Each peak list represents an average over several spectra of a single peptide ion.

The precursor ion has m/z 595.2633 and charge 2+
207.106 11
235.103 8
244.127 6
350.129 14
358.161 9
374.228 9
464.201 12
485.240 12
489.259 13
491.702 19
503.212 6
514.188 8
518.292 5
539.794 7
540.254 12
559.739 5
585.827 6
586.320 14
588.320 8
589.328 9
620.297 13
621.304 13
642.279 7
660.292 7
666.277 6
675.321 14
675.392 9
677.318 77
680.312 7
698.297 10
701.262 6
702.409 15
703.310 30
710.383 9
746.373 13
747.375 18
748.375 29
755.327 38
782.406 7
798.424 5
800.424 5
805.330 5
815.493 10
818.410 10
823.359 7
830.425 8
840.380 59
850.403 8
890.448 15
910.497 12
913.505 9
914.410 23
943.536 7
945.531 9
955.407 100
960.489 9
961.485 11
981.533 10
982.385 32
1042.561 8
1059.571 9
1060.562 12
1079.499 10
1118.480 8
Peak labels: y(3) at 374.228, y(4) at 489.259, y(5) at 620.297, y(6) at 677.318, y(7) at 840.380, y(8) at 955.407, y(9) at 1118.480, y(9)++ at 559.739, b(2) at 235.103, b(3) at 350.129, y(6)-NH3 at 660.292, y(7)-NH3 at 823.359, a(2) at 207.106
Candidates:
  AYDYGMDNLK: 99%
Residues the ladder does not order: N8-K10

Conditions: Species of origin: Zea mays. Fragmented using CID.